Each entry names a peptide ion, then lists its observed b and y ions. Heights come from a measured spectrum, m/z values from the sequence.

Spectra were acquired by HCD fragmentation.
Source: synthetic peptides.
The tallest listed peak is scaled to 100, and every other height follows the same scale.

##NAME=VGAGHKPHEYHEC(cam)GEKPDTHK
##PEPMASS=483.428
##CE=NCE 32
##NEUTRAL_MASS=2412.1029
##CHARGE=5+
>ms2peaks
147.113 35.67 <y(1)>
157.097 42.53 <b(2)>
284.172 14.47 <y(2)>
299.153 31.08 <y(5)^2>
385.219 53.52 <y(3)>
446.535 12.77 <y(11)^3>
500.246 8.89 <y(4)>
500.889 9.90 <y(12)^3>
536.248 27.25 <y(9)^2>
589.590 15.83 <y(14)^3>
597.299 100.00 <y(5)>
600.769 14.78 <y(10)^2>
607.297 13.23 <b(11)^2>
621.941 44.34 <y(15)^3>
664.639 10.85 <y(16)^3>
669.299 28.88 <y(11)^2>
710.325 12.03 <y(17)^3>
729.333 48.54 <y(18)^3>
750.830 19.24 <y(12)^2>
751.833 10.47 <b(13)^2>
815.352 11.67 <y(13)^2>
911.458 11.79 <y(8)>
932.408 24.79 <y(15)^2>
$$$$

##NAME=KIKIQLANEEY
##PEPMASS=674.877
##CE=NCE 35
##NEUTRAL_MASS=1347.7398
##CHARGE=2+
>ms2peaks
182.081 100.00 <y(1)>
242.186 26.44 <b(2)>
311.124 9.34 <y(2)>
370.281 14.35 <b(3)>
398.276 3.43 <b(7)^2>
455.298 12.36 <b(8)^2>
483.365 14.41 <b(4)>
519.819 20.32 <b(9)^2>
554.209 2.34 <y(4)>
584.340 7.97 <b(10)^2>
611.424 23.33 <b(5)>
724.508 25.79 <b(6)>
795.545 38.15 <b(7)>
909.588 21.23 <b(8)>
1038.631 23.58 <b(9)>
1107.568 7.11 <y(9)>
1167.673 11.85 <b(10)>
$$$$

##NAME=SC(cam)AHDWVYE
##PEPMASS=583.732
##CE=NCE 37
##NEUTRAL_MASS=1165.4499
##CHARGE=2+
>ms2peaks
148.060 65.92 <y(1)>
248.070 6.28 <b(2)>
311.124 70.56 <y(2)>
319.107 4.79 <b(3)>
379.140 4.58 <b(6)^2>
456.166 22.34 <b(4)>
510.206 11.32 <b(8)^2>
571.193 100.00 <b(5)>
757.272 73.05 <b(6)>
856.341 33.08 <b(7)>
$$$$

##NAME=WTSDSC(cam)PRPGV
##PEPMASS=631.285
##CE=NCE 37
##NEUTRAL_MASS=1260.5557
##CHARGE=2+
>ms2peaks
118.086 0.79 <y(1)>
272.160 22.22 <y(3)>
288.134 9.19 <b(2)>
343.176 0.81 <y(6)^2>
428.262 4.66 <y(4)>
490.193 1.07 <b(4)>
525.314 70.61 <y(5)>
577.225 0.97 <b(5)>
685.345 21.70 <y(6)>
772.377 71.14 <y(7)>
887.404 25.71 <y(8)>
974.436 100.00 <y(9)>
990.410 1.19 <b(8)>
1075.484 50.39 <y(10)>
$$$$

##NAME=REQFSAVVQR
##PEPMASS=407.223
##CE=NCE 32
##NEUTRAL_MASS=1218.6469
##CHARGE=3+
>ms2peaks
175.119 47.49 <y(1)>
201.627 2.66 <y(3)^2>
207.608 3.67 <b(3)^2>
251.161 1.56 <y(4)^2>
286.151 36.52 <b(2)>
303.178 45.75 <y(2)>
324.659 3.94 <b(5)^2>
402.246 100.00 <y(3)>
414.210 86.38 <b(3)>
501.314 55.52 <y(4)>
523.275 3.33 <b(9)^2>
561.278 32.32 <b(4)>
572.352 56.15 <y(5)>
648.310 21.80 <b(5)>
659.383 23.29 <y(6)>
719.347 32.93 <b(6)>
806.452 1.63 <y(7)>
818.416 3.51 <b(7)>
$$$$

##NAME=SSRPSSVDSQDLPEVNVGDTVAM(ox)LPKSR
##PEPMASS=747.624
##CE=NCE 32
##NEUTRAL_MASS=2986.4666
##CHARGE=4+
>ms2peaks
175.071 5.41 <b(2)>
175.119 25.39 <y(1)>
331.172 16.99 <b(3)>
408.696 7.57 <b(8)^2>
409.731 4.34 <y(7)^2>
452.212 11.10 <b(9)^2>
487.299 31.62 <y(4)>
515.257 6.79 <b(5)>
516.241 8.43 <b(10)^2>
567.303 5.35 <y(10)^2>
573.755 30.66 <b(11)^2>
576.970 48.93 <y(16)^3>
595.814 23.18 <y(11)^2>
600.383 12.05 <y(5)>
602.289 15.64 <b(6)>
630.297 7.48 <b(12)^2>
645.348 13.55 <y(12)^2>
701.358 39.82 <b(7)>
702.369 36.99 <y(13)^2>
751.903 16.04 <y(14)^2>
816.385 53.91 <b(8)>
818.455 21.89 <y(7)>
864.951 100.00 <y(16)^2>
903.417 12.07 <b(9)>
1146.502 56.20 <b(11)>
1190.620 30.37 <y(11)>
1259.586 24.05 <b(12)>
$$$$

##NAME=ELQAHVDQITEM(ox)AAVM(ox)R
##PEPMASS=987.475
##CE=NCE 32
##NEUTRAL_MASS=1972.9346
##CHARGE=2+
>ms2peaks
175.119 22.66 <y(1)>
243.134 6.83 <b(2)>
322.154 14.70 <y(2)>
371.193 45.17 <b(3)>
421.223 10.27 <y(3)>
442.230 20.74 <b(4)>
492.260 12.49 <y(4)>
563.297 12.71 <y(5)>
579.289 100.00 <b(5)>
678.357 77.39 <b(6)>
706.330 4.38 <b(12)^2>
710.332 10.17 <y(6)>
766.863 38.87 <y(13)^2>
793.384 46.68 <b(7)>
802.382 18.95 <y(14)^2>
839.375 7.15 <y(7)>
866.411 10.70 <y(15)^2>
921.442 34.30 <b(8)>
922.953 7.35 <y(16)^2>
940.423 33.96 <y(8)>
1034.526 29.13 <b(9)>
1135.574 5.93 <b(10)>
1181.565 19.03 <y(10)>
1264.617 12.41 <b(11)>
1296.592 49.80 <y(11)>
1395.661 27.59 <y(12)>
1411.652 5.86 <b(12)>
1532.720 13.07 <y(13)>
1553.726 5.68 <b(14)>
1603.757 6.52 <y(14)>
1652.795 5.14 <b(15)>
$$$$

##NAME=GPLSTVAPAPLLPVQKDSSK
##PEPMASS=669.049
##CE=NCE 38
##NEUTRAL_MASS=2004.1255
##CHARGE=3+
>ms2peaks
147.113 6.31 <y(1)>
155.081 46.09 <b(2)>
161.092 0.92 <y(3)^2>
234.145 4.28 <y(2)>
268.166 11.92 <b(3)>
321.177 7.92 <y(3)>
355.198 4.09 <b(4)>
436.204 6.70 <y(4)>
444.743 10.54 <y(8)^2>
456.245 1.45 <b(5)>
501.285 5.11 <y(9)^2>
555.314 2.63 <b(6)>
564.299 15.23 <y(5)>
606.353 18.93 <y(11)^2>
626.351 3.15 <b(7)>
641.872 2.55 <y(12)^2>
690.398 2.59 <y(13)^2>
692.357 13.33 <y(6)>
725.917 2.49 <y(14)^2>
791.426 7.59 <y(7)>
794.441 15.15 <b(9)>
888.479 100.00 <y(8)>
1001.563 17.74 <y(9)>
1004.578 1.44 <b(11)>
1114.647 3.46 <y(10)>
1211.699 17.76 <y(11)>
1282.737 5.02 <y(12)>
1379.789 9.08 <y(13)>
$$$$